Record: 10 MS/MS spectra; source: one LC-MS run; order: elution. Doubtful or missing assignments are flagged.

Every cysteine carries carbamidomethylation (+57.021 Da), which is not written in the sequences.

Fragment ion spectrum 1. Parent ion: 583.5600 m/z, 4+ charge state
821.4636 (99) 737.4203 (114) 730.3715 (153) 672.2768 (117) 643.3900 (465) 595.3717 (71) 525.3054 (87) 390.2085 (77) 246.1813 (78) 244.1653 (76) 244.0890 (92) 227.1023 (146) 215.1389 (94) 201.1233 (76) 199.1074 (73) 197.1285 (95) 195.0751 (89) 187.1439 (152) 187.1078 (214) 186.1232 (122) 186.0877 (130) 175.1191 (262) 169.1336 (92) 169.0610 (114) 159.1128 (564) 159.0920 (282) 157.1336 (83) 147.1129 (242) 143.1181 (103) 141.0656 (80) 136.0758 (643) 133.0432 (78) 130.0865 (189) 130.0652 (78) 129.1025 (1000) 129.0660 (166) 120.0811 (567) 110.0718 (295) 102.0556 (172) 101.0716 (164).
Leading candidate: SVAGWGQTAPLGKHSHTLQEVK
Chance of being right: 60%
Lower-ranked matches: none of these - 40%
Precursor neutral mass: 2330.211 Da
What each peak is: 101.0716 is imm(Q) | 102.0556 is imm(E) | 110.0718 is imm(H) | 129.1025 is y(1)-H2O | 130.0865 is y(1)-NH3 | 147.1129 is y(1) | 159.0920 is imm(W) | 159.1128 is a(2) | 187.1078 is b(2) | 246.1813 is y(2) | 730.3715 is b(15)-H2O++ | 737.4203 is y(13)++

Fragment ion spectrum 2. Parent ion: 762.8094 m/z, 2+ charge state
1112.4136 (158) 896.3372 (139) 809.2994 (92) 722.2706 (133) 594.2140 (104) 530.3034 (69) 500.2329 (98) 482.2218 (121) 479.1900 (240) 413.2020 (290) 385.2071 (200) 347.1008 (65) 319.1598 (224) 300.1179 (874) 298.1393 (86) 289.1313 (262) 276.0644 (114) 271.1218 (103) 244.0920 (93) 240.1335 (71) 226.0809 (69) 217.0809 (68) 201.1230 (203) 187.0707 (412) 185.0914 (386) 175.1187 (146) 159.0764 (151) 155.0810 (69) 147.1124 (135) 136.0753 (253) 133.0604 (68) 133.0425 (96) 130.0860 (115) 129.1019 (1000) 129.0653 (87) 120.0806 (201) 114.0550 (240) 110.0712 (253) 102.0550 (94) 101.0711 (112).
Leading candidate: (ac)-AADISESSGADCKGD
Chance of being right: 99%
Modifications: acetylation on the N-terminus
Calculated mass: 1523.6046 Da
Precursor neutral mass: 1523.604 Da
What each peak is: 101.0711 is int. GA-CO | 102.0550 is imm(E) | 114.0550 is b(1) | 129.0653 is int. GA | 133.0425 is imm(C(cam)) | 159.0764 is int. AD-CO | 185.0914 is b(2) | 187.0707 is int. AD | 201.1230 is int. IS | 217.0809 is int. SE | 244.0920 is int. GAD | 276.0644 is int. DC | 289.1313 is int. CK | 300.1179 is b(3) | 319.1598 is y(3) | 347.1008 is int. ADC | 385.2071 is a(4) | 413.2020 is b(4) | 479.1900 is y(4) | 482.2218 is b(5)-H2O | 500.2329 is b(5) | 594.2140 is y(5) | 722.2706 is y(7) | 809.2994 is y(8) | 896.3372 is y(9) | 1112.4136 is y(11)

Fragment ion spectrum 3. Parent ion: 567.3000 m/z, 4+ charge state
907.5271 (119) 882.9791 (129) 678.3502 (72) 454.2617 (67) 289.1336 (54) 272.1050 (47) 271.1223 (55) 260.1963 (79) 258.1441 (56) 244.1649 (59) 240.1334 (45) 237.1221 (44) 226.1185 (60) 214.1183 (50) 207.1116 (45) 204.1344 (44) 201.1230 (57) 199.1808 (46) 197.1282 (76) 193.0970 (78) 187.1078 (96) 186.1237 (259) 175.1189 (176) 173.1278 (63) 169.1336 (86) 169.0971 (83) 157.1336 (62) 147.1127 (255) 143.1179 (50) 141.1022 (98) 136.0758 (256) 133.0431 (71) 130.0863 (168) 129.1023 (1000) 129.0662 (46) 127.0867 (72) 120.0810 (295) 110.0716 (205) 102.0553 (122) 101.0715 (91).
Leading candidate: NVCKPVEETQRPPTLQEIK
Chance of being right: 60%
Lower-ranked matches: none of these - 40%
Precursor neutral mass: 2265.171 Da
What each peak is: 101.0715 is imm(Q) | 102.0553 is imm(E) | 129.1023 is y(1)-H2O | 130.0863 is y(1)-NH3 | 133.0431 is imm(C(cam)) | 147.1127 is y(1) | 186.1237 is a(2) | 214.1183 is b(2) | 260.1963 is y(2) | 454.2617 is y(8)-H2O++ | 882.9791 is y(15)++ | 907.5271 is y(8)-H2O

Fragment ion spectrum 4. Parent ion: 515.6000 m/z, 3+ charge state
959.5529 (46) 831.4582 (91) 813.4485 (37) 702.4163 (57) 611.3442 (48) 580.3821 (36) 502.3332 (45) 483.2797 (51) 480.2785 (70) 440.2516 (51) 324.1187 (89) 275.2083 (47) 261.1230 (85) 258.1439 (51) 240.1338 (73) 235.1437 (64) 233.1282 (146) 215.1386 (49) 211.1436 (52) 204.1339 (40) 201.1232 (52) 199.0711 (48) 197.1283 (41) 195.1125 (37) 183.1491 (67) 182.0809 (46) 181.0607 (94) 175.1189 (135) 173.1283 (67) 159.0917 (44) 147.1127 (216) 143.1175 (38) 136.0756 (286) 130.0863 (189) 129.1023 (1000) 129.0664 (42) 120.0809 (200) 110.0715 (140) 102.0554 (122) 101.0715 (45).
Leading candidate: (pyro)-QDPYVKEAENLKK
Chance of being right: 90%
Modifications: cyclisation to pyroglutamate on the N-terminus
Calculated mass: 1543.7882 Da
Precursor neutral mass: 1543.778 Da
What each peak is: 101.0715 is imm(Q) | 102.0554 is imm(E) | 129.1023 is y(1)-H2O | 130.0863 is y(1)-NH3 | 136.0756 is imm(Y) | 147.1127 is y(1) | 199.0711 is a(2) | 275.2083 is y(2) | 324.1187 is b(3) | 440.2516 is y(11)+++ | 480.2785 is y(8)++ | 502.3332 is y(4) | 611.3442 is y(10)++ | 702.4163 is y(6) | 813.4485 is y(7)-H2O | 831.4582 is y(7) | 959.5529 is y(8)

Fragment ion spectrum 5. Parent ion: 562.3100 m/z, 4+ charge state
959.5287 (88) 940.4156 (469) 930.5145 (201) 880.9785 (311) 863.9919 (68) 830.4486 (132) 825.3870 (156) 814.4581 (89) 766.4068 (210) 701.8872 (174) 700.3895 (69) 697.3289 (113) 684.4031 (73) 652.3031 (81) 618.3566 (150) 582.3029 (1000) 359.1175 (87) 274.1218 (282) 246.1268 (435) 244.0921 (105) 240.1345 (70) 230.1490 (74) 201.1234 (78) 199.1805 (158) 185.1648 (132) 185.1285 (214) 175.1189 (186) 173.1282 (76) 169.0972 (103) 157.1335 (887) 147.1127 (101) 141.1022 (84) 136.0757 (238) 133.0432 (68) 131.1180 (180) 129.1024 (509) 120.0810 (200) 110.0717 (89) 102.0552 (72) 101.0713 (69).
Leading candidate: ICIVTKEGIREETVSLRKD
Chance of being right: 90%
Modifications: only the fixed ones
Calculated mass: 2245.2100 Da
Precursor neutral mass: 2245.211 Da
What each peak is: 102.0552 is imm(E) | 133.0432 is imm(C(cam)) | 246.1268 is a(2) | 274.1218 is b(2) | 618.3566 is y(5) | 701.8872 is y(12)++ | 766.4068 is y(13)++ | 830.4486 is y(14)++ | 880.9785 is y(15)++ | 930.5145 is y(16)++

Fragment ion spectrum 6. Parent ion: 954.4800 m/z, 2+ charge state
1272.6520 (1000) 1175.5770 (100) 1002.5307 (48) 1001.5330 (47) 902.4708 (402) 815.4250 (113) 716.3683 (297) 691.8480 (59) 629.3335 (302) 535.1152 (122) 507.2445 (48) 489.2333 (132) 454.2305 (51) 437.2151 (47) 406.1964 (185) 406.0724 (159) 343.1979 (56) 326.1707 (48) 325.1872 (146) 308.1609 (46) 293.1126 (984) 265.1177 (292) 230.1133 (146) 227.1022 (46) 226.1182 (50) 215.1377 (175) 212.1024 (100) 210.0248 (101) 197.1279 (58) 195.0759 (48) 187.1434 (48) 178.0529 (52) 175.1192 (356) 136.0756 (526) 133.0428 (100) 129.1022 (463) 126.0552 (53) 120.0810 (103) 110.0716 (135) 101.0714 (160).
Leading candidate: YELTQPSSVSVSPGQTAR with an M+1 precursor
Chance of being right: 90%
Modifications: none
Calculated mass: 1905.9432 Da
Precursor neutral mass: 1906.945 Da (M+1 peak)
What each peak is: 101.0714 is imm(Q) | 136.0756 is imm(Y) | 175.1192 is y(1) | 187.1434 is int. LT-CO | 197.1279 is int. LT-H2O | 212.1024 is int. TQ-H2O | 215.1377 is int. LT | 226.1182 is int. QP | 230.1133 is int. TQ | 265.1177 is a(2) | 293.1126 is b(2) | 325.1872 is int. LTQ-H2O | 343.1979 is int. LTQ | 406.1964 is b(3) | 489.2333 is b(4)-H2O | 507.2445 is b(4) | 629.3335 is y(6) | 691.8480 is y(14)-H2O++ | 716.3683 is y(7) | 815.4250 is y(8) | 902.4708 is y(9) | 1001.5330 is y(10) | 1002.5307 is y(10) iso1 | 1272.6520 is y(13)

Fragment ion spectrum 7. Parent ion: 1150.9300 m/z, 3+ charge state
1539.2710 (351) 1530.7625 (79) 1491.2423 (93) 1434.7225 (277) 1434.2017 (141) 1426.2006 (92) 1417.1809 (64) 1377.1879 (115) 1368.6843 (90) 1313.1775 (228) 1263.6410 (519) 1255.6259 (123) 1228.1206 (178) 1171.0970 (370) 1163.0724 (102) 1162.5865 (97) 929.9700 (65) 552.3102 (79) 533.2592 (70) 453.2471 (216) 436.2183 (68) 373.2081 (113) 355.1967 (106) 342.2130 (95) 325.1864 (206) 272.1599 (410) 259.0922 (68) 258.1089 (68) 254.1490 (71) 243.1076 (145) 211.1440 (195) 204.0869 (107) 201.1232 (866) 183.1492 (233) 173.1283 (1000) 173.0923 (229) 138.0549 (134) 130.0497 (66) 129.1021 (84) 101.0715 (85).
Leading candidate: TVATPLNQVANPNSAIFGGARPREEVVQKEQE with an M+1 precursor
Chance of being right: 85%
Lower-ranked matches: none of these - 15%
Modifications: none
Calculated mass: 3448.7699 Da
Precursor neutral mass: 3449.768 Da (M+1 peak)
What each peak is: 101.0715 is imm(Q) | 130.0497 is y(1)-H2O | 173.0923 is int. AT | 173.1283 is a(2) | 183.1492 is int. PL-CO | 201.1232 is b(2) | 211.1440 is int. PL | 243.1076 is int. NQ | 254.1490 is b(3)-H2O | 258.1089 is y(2)-H2O | 259.0922 is y(2)-NH3 | 272.1599 is b(3) | 325.1864 is int. PLN | 355.1967 is b(4)-H2O | 373.2081 is b(4) | 453.2471 is int. PLNQ | 533.2592 is y(4) | 552.3102 is int. PLNQV | 929.9700 is y(16)++ | 1162.5865 is y(21)-NH3++ | 1171.0970 is y(21)++ | 1228.1206 is y(22)++ | 1255.6259 is y(10)-H2O | 1263.6410 is y(23)++ | 1313.1775 is y(24)++ | 1368.6843 is y(25)-NH3++ | 1377.1879 is y(25)++ | 1434.2017 is y(26)++ | 1530.7625 is y(28)-NH3++ | 1539.2710 is y(28)++

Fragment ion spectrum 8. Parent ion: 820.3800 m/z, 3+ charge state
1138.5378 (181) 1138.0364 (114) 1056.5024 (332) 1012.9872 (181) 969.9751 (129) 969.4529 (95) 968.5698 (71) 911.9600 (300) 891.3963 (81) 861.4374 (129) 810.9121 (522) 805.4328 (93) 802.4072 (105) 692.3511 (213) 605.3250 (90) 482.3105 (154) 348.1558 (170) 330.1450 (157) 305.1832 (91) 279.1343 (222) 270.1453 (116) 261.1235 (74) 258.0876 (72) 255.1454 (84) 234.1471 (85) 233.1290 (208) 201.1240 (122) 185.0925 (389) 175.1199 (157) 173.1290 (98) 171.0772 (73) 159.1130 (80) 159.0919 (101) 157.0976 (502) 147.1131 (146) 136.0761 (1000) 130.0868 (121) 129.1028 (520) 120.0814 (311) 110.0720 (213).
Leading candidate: SPYSSDTTPCCFAYIARPLPR
Chance of being right: 90%
Modifications: only the fixed ones
Calculated mass: 2458.1410 Da
Precursor neutral mass: 2458.118 Da
What each peak is: 120.0814 is imm(F) | 136.0761 is imm(Y) | 157.0976 is a(2) | 175.1199 is y(1) | 185.0925 is b(2) | 233.1290 is int. PY-CO | 255.1454 is y(2)-NH3 | 261.1235 is int. PY | 330.1450 is b(3)-H2O | 348.1558 is b(3) | 482.3105 is y(4) | 802.4072 is y(13)-NH3++ | 810.9121 is y(13)++ | 861.4374 is y(14)++ | 911.9600 is y(15)++ | 968.5698 is y(8)-NH3 | 1012.9872 is y(17)++ | 1056.5024 is y(18)++ | 1138.0364 is y(19)++ | 1138.5378 is y(19)++ iso1

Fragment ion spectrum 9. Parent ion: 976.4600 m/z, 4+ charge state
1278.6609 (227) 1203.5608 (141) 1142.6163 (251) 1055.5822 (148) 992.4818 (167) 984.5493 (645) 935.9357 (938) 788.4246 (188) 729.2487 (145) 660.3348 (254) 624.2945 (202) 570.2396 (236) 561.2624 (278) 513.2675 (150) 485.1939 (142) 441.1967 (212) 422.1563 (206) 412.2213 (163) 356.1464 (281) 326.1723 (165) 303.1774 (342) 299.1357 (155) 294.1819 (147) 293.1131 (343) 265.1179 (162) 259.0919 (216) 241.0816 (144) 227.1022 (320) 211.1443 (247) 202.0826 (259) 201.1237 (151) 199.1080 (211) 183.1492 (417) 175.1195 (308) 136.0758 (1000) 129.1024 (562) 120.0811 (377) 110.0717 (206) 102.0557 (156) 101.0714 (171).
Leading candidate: SNPLTSSQPIDDEIYEELPEEEEDSAPVKVEEQR with an M+1 precursor
Chance of being right: 90%
Modifications: none
Calculated mass: 3900.7913 Da
Precursor neutral mass: 3901.811 Da (M+1 peak)
What each peak is: 101.0714 is imm(Q) | 102.0557 is imm(E) | 136.0758 is imm(Y) | 175.1195 is y(1) | 183.1492 is int. PL-CO | 199.1080 is int. PE-CO | 202.0826 is b(2) | 211.1443 is int. PL | 227.1022 is int. PE | 241.0816 is int. EE-H2O | 259.0919 is int. EE | 265.1179 is int. YE-CO | 293.1131 is int. YE | 299.1357 is b(3) | 303.1774 is y(2) | 326.1723 is int. PID | 356.1464 is int. PEE | 412.2213 is b(4) | 422.1563 is int. YEE | 441.1967 is int. PIDD | 513.2675 is b(5) | 561.2624 is y(4) | 570.2396 is int. PIDDE | 624.2945 is y(16)+++ | 660.3348 is y(5) | 788.4246 is y(6) | 935.9357 is y(16)++ | 984.5493 is y(8) | 992.4818 is y(17)++ | 1055.5822 is y(9) | 1142.6163 is y(10)

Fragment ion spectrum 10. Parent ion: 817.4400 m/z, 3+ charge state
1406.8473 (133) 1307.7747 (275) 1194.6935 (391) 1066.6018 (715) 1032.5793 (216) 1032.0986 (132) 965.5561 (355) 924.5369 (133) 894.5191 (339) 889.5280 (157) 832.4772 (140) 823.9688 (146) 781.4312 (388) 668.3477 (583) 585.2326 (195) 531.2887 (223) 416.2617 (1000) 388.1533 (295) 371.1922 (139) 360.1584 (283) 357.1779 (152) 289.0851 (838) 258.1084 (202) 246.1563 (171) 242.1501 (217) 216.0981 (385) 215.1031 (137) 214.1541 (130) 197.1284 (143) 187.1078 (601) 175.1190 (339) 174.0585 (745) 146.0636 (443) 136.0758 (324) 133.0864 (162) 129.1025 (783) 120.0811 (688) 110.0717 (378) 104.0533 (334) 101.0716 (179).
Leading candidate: (ac)-MDVNTALQEVLKTALIHDGLAR
Chance of being right: 99%
Modifications: acetylation on the N-terminus
Calculated mass: 2449.2999 Da
Precursor neutral mass: 2449.298 Da
What each peak is: 101.0716 is imm(Q) | 104.0533 is imm(M) | 110.0717 is imm(H) | 146.0636 is a(1) | 174.0585 is b(1) | 175.1190 is y(1) | 187.1078 is int. DV-CO | 214.1541 is int. LQ-CO | 215.1031 is int. DV | 216.0981 is int. NT | 242.1501 is int. LQ | 246.1563 is y(2) | 258.1084 is int. QE | 289.0851 is b(2) | 357.1779 is int. QEV | 360.1584 is a(3) | 371.1922 is int. LQE | 388.1533 is b(3) | 416.2617 is y(4) | 531.2887 is y(5) | 585.2326 is b(5)-H2O | 668.3477 is y(6) | 781.4312 is y(7) | 823.9688 is y(15)-NH3++ | 832.4772 is y(15)++ | 894.5191 is y(8) | 924.5369 is y(17)++ | 965.5561 is y(9) | 1066.6018 is y(10) | 1194.6935 is y(11) | 1307.7747 is y(12) | 1406.8473 is y(13)

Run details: Organism of origin: Homo sapiens. The sample: material: peripheral blood mononuclear cells; treatment: inflammatory stimulation; extract: cytoplasmic protein fraction; method: Q Exactive, shotgun LC-MS/MS. Frag. method: HCD.